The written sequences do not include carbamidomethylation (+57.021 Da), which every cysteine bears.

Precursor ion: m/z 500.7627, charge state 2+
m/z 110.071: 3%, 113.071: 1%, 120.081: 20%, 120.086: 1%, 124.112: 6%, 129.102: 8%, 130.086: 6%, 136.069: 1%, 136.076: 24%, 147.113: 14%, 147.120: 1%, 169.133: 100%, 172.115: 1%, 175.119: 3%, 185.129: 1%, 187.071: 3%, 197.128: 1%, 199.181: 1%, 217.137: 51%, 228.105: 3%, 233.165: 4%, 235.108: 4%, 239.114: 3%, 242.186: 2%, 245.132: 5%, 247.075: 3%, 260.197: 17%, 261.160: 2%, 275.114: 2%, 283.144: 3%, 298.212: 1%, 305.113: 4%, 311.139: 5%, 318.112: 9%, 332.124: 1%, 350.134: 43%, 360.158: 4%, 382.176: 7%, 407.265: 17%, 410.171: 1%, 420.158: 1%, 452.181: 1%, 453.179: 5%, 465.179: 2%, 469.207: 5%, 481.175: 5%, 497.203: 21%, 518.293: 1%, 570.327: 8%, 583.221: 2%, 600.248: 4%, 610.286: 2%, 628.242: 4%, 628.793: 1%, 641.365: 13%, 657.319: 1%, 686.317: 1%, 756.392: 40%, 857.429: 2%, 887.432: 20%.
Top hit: LMDAYFIK
Posterior probability: 0.99
Modified residues: none
Monoisotopic mass: 999.5099 Da
Precursor error: +0.9 ppm
Share of listed intensity explained: 68%
Backbone bonds with an ion: 7 of 7
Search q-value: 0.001
Neutral mass: 999.511 Da
Assignments:
m/z 110.071: 3% <?>, 113.071: 1% <?>, 120.081: 20% <immonium F>, 120.086: 1% <?>, 124.112: 6% <?>, 129.102: 8% <y1-H2O>, 130.086: 6% <y1-NH3>, 136.069: 1% <?>, 136.076: 24% <immonium Y>, 147.113: 14% <y1>, 147.120: 1% <?>, 169.133: 100% <?>, 172.115: 1% <?>, 175.119: 3% <?>, 185.129: 1% <?>, 187.071: 3% <DA internal>, 197.128: 1% <?>, 199.181: 1% <?>, 217.137: 51% <a2>, 228.105: 3% <?>, 233.165: 4% <FI-CO internal>, 235.108: 4% <AY internal>, 239.114: 3% <?>, 242.186: 2% <y2-H2O>, 245.132: 5% <b2>, 247.075: 3% <MD internal>, 260.197: 17% <y2>, 261.160: 2% <FI internal>, 275.114: 2% <?>, 283.144: 3% <YF-CO internal>, 298.212: 1% <?>, 305.113: 4% <?>, 311.139: 5% <YF internal>, 318.112: 9% <MDA internal>, 332.124: 1% <?>, 350.134: 43% <DAY internal>, 360.158: 4% <b3>, 382.176: 7% <AYF internal>, 407.265: 17% <y3>, 410.171: 1% <?>, 420.158: 1% <?>, 452.181: 1% <?>, 453.179: 5% <?>, 465.179: 2% <?>, 469.207: 5% <?>, 481.175: 5% <MDAY internal>, 497.203: 21% <DAYF internal>, 518.293: 1% <?>, 570.327: 8% <y4>, 583.221: 2% <?>, 600.248: 4% <?>, 610.286: 2% <?>, 628.242: 4% <?>, 628.793: 1% <?>, 641.365: 13% <y5>, 657.319: 1% <?>, 686.317: 1% <?>, 756.392: 40% <y6>, 857.429: 2% <?>, 887.432: 20% <y7>.

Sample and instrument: The peptides come from proteins digested with trypsin. Measured on Orbitrap Exploris 480 (HCD).